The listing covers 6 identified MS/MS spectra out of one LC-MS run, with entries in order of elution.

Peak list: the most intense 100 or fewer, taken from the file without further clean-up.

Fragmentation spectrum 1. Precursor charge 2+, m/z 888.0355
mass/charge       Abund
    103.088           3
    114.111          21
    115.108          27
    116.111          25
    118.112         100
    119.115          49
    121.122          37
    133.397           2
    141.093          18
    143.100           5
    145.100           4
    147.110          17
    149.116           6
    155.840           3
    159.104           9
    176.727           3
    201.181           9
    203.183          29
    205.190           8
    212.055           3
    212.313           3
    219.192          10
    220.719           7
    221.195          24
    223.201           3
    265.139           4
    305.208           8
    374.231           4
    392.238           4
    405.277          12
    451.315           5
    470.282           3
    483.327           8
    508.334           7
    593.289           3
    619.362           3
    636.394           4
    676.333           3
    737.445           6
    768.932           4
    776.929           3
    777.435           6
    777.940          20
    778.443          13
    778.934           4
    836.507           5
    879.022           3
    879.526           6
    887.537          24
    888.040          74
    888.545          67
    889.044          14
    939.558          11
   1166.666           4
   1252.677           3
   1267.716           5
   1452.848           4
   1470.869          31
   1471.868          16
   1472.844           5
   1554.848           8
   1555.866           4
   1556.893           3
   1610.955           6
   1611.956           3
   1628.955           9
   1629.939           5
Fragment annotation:
- reporter ion, 118.112
- precursor^2, 888.040
- precursor^2+i, 888.545
- reporter ion, 119.115
- reporter ion, 121.122
- reporter ion, 115.108
- reporter ion, 116.111
- reporter ion, 114.111
- precursor^2+2i, 889.044
- b3, 939.558
- whole tag, 305.208
- y2, 508.334
- precursor-17^2, 879.526
- y4, 737.445
- y5, 836.507
- y1, 451.315
- b6, 1267.716
- b1, 392.238
- y3, 636.394
- y3-17, 619.362
- precursor-18^2, 879.022
Peptide candidates: {"[+304.2054]-SK[+304.2054]DVTQGK[+304.2054]": 0.90}
Calculated mass: 1774.0717 Da; Share of listed intensity explained: 56%; Protein match: C-type lectin (B2KNK9); Position in protein: 78-85; Order not fixed by the main ion series: K2-D3

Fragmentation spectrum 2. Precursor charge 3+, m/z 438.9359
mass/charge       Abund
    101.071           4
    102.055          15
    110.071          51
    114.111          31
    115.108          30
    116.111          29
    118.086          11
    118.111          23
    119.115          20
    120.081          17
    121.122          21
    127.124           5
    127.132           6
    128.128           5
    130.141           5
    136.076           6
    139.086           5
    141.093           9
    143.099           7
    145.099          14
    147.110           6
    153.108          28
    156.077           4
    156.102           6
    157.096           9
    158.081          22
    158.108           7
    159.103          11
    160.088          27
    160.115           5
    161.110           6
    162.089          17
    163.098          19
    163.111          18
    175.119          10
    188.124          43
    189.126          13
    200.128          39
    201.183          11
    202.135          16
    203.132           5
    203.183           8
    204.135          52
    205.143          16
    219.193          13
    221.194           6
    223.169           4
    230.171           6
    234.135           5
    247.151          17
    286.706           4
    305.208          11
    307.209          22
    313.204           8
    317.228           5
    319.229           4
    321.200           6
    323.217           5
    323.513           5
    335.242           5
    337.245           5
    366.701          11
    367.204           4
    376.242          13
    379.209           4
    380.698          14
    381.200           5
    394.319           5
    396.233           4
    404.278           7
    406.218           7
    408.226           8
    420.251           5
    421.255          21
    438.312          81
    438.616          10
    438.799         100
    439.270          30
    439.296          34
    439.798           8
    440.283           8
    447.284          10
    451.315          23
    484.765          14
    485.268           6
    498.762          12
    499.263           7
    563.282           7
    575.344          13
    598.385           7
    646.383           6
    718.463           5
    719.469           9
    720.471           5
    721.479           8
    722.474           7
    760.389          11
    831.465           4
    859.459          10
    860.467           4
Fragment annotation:
- reporter ion, 114.111
- reporter ion, 115.108
- reporter ion, 116.111
- reporter ion, 118.111
- y1, 451.315
- reporter ion, 121.122
- reporter ion, 119.115
- b3, 575.344
- b1, 376.242
- b2, 447.284
- y2, 598.385
- b4, 646.383
- immonium Q, 101.071
Peptide candidates: {"[+304.2054]-AAQAAFK[+304.2054]": 0.90}
Calculated mass: 1313.7917 Da; Share of listed intensity explained: 17%; Protein match: Retinal dehydrogenase 1 (C7M84_018792, A0A423SGM7); Position in protein: 100-106; Order not fixed by the main ion series: none

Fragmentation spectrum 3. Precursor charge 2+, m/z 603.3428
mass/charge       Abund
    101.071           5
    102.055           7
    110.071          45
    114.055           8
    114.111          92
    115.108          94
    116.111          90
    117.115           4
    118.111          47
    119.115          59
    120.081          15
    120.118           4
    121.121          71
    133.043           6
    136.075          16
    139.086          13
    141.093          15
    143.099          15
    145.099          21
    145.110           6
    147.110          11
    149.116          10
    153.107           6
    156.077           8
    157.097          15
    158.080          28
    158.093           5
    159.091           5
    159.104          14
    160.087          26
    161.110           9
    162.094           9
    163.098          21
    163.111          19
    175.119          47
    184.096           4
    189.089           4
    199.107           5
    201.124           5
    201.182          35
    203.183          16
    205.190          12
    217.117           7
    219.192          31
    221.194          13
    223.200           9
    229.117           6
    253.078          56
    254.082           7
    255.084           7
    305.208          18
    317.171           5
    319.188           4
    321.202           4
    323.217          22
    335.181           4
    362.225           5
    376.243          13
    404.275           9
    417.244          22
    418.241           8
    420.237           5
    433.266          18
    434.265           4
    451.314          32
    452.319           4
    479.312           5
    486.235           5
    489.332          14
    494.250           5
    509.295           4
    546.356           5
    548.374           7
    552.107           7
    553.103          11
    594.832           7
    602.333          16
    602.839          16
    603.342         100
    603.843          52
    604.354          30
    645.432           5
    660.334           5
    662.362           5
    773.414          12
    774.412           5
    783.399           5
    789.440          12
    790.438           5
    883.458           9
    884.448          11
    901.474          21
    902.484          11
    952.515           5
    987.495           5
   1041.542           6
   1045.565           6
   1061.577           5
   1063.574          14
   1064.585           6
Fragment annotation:
- precursor^2, 603.342
- reporter ion, 115.108
- reporter ion, 114.111
- reporter ion, 116.111
- reporter ion, 121.121
- reporter ion, 119.115
- precursor^2+i, 603.843
- y1, 175.119
- reporter ion, 118.111
- y3, 417.244
- b1, 433.266
- b4, 789.440
- y6, 773.414
- precursor-17^2, 594.832
- immonium E, 102.055
- y5, 660.334
- b4+i, 790.438
- immonium Q, 101.071
- y1-17, 158.093
- y6+i, 774.412
- b2, 546.356
- reporter ion, 117.115
- reporter ion, 120.118
Peptide candidates: {"[+304.2054]-QLQDLER": 0.90}
Calculated mass: 1204.6719 Da; Share of listed intensity explained: 45%; Protein match: Myotubularin-related protein 9 (C7M84_004605, A0A3R7N452); Position in protein: 522-528; Order not fixed by the main ion series: Q3-D4, L5-E6

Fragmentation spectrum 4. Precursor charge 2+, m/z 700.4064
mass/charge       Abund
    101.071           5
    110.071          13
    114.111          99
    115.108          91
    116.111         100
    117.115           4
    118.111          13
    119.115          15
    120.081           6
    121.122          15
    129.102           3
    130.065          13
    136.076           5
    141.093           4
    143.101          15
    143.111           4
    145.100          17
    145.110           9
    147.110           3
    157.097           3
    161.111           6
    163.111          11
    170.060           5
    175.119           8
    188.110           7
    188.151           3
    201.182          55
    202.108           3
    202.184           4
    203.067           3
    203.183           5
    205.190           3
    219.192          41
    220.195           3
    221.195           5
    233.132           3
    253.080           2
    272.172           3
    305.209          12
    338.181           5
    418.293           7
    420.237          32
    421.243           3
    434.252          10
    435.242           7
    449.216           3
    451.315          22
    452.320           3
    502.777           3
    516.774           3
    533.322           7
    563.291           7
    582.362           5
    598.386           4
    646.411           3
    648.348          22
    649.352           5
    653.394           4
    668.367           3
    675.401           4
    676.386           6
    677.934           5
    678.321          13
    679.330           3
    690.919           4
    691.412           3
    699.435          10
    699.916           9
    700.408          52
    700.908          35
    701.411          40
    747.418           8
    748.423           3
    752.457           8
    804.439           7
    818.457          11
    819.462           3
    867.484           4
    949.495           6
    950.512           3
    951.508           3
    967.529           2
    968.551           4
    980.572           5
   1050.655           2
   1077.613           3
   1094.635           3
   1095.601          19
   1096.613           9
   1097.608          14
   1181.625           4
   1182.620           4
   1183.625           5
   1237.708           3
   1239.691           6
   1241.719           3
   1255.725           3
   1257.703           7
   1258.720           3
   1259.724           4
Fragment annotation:
- reporter ion, 116.111
- reporter ion, 114.111
- reporter ion, 115.108
- precursor^2, 700.408
- precursor^2+2i, 701.411
- precursor^2+i, 700.908
- b1, 420.237
- y1, 451.315
- b3, 648.348
- reporter ion, 121.122
- reporter ion, 119.115
- reporter ion, 118.111
- b5, 818.457
- y5^2, 434.252
- b4, 747.418
- y4, 752.457
- b2, 533.322
- b6, 949.495
- y2, 582.362
- b3+i, 649.352
- y6, 980.572
- y3, 653.394
- reporter ion, 117.115
- y5, 867.484
- b5+i, 819.462
- b1+i, 421.243
- y1+i, 452.320
- b4+i, 748.423
Peptide candidates: {"[+304.2054]-DIDVAMK[+304.2054]": 0.99}
Calculated mass: 1398.8002 Da; Share of listed intensity explained: 56%; Protein match: Hydroxyacyl-coenzyme A dehydrogenase, mitochondrial (C7M84_008570, A0A3R7QAN5); Position in protein: 238-244; Order not fixed by the main ion series: none

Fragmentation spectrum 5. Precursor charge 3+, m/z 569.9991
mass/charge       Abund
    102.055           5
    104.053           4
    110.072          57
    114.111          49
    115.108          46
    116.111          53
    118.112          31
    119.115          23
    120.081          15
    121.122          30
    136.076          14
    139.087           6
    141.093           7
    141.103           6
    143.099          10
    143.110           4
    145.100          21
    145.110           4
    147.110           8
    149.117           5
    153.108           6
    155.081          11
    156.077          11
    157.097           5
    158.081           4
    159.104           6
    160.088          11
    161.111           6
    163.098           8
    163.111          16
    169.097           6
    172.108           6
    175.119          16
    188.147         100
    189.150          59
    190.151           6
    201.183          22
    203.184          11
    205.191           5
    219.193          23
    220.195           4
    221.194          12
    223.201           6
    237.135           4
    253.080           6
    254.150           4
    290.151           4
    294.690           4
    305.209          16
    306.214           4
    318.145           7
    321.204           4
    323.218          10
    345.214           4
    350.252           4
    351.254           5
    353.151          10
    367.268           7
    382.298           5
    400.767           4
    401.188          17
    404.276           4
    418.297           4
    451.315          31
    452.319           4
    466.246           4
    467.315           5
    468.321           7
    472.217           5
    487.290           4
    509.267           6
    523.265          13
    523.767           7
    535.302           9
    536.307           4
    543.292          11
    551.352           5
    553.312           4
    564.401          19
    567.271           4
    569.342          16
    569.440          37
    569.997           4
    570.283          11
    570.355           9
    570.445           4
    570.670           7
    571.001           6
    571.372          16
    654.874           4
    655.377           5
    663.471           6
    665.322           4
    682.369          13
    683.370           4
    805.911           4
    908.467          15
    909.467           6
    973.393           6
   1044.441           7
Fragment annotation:
- immonium H, 110.072
- reporter ion, 116.111
- reporter ion, 114.111
- reporter ion, 115.108
- reporter ion, 118.112
- y1, 451.315
- reporter ion, 121.122
- reporter ion, 119.115
- y2, 564.401
- whole tag, 305.209
- b5, 908.467
- b6^2, 523.265
- b3, 682.369
- b2, 535.302
- b6^2+i, 523.767
- b5+i, 909.467
- y3, 663.471
- immonium E, 102.055
- precursor^3, 569.997
- y4^2, 400.767
- b3+i, 683.370
- y1+i, 452.319
- whole tag+i, 306.214
- b2+i, 536.307
Peptide candidates: {"[+304.2054]-TEFPEHVLK[+304.2054]": 0.99}
Calculated mass: 1706.9817 Da; Share of listed intensity explained: 38%; Protein match: Rap guanine nucleotide exchange factor (C7M84_025213, A0A423TYV0); Position in protein: 40-48; Order not fixed by the main ion series: T1-E2, P4-E5

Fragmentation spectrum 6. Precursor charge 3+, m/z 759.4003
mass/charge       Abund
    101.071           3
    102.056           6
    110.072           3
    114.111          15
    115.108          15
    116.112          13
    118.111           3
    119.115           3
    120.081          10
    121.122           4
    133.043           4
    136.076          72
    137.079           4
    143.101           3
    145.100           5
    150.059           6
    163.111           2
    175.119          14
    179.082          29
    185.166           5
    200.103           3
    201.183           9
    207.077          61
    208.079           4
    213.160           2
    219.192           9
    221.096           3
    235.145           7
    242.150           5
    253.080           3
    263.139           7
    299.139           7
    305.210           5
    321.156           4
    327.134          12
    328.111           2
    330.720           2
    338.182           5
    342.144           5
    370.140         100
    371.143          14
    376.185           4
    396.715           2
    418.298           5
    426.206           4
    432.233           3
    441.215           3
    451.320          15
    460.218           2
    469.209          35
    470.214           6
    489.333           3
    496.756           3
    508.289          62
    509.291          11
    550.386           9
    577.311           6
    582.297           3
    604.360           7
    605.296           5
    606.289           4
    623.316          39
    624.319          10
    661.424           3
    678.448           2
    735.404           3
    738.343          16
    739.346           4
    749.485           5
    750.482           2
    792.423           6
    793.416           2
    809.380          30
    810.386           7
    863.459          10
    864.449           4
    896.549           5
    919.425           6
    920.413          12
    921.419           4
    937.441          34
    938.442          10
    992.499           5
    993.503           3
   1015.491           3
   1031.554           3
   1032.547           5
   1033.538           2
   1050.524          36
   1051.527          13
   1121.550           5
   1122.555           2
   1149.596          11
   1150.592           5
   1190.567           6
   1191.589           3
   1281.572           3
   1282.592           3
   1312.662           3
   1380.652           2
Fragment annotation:
- y1, 451.320
- reporter ion, 115.108
- reporter ion, 114.111
- reporter ion, 116.112
- b6, 863.459
- y2, 550.386
- b3, 604.360
- immonium E, 102.056
- b5, 792.423
- b7, 992.499
- y4, 749.485
- y5, 896.549
- b8, 1121.550
- b1, 418.298
- immonium C(cam), 133.043
- reporter ion, 121.122
- b9, 1281.572
- reporter ion, 119.115
- b4, 735.404
- y3-17, 661.424
- reporter ion, 118.111
- b7+i, 993.503
- immonium Q, 101.071
- b2, 489.333
- b8+i, 1122.555
- y3, 678.448
- b10, 1380.652
- y4+i, 750.482
Peptide candidates: {"[+304.2054]-LADMGAEEC[+57.0215]VFAQVK[+304.2054]": 0.90}
Calculated mass: 2275.1802 Da; Share of listed intensity explained: 16%; Protein match: Putative epoxide hydrolase 4 (C7M84_014807, A0A3R7PHY9); Position in protein: 300-314; Order not fixed by the main ion series: none

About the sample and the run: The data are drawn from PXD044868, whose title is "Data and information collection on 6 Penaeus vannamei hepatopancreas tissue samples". Organism(s): Penaeus vannamei. Sample details: material: hepatopancreas; treatment: white spot syndrome virus infection; time: 12 h post infection. The sample was digested using trypsin. What were the spectra measured on? Q Exactive HF.